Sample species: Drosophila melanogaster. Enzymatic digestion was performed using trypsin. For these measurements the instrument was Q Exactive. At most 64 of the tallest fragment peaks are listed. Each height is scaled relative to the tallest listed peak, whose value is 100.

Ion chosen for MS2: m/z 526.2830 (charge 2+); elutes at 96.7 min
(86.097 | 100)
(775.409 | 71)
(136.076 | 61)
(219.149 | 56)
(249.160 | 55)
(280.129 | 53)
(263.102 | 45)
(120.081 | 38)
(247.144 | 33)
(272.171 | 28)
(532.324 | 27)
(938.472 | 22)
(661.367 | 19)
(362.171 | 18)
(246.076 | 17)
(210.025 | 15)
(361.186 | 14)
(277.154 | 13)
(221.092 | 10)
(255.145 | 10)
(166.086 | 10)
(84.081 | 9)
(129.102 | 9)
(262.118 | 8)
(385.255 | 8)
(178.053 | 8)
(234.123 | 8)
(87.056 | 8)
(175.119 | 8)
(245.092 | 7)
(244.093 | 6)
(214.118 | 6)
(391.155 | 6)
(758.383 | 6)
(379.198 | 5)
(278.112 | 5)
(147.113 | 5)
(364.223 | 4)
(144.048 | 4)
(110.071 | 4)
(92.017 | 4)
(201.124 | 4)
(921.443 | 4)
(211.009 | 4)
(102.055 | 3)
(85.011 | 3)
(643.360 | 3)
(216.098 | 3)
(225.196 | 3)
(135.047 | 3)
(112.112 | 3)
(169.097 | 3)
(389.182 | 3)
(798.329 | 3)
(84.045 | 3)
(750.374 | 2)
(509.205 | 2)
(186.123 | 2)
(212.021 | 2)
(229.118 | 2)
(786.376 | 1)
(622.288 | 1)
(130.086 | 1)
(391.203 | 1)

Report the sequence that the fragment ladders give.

The precursor has m/z 526.2830 and charge 2+, which gives a neutral mass of 1050.551 Da.

Take water plus a proton (19.018) as the start and read the y series from the C-terminus:
y1 175.119: +156.101 = R
y2 272.171: +97.052 = P
y3 385.255: +113.084 = L/I
y4 532.324: +147.069 = F
y5 661.367: +129.043 = E
y6 775.409: +114.042 = N
y7 938.472: +163.063 = Y
Remainder from the last y ion to MH+: 113.09 = L/I

The peptide in the match is IYNEFIPR, at 1050.550 Da by calculation. Note that the steps do not separate L from I.

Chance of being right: 99%
Peak identities: 84.045 = immonium E-H2O, 86.097 = immonium L/I, 87.056 = immonium N, 102.055 = immonium E, 120.081 = immonium F, 136.076 = immonium Y, 175.119 = y1, 216.098 = int. NE-CO, 244.093 = int. NE, 249.160 = a2, 255.145 = y2-NH3, 272.171 = y2, 277.154 = b2, 278.112 = int. YN, 385.255 = y3, 532.324 = y4, 643.360 = y5-H2O, 661.367 = y5, 758.383 = y6-NH3, 775.409 = y6, 921.443 = y7-NH3, 938.472 = y7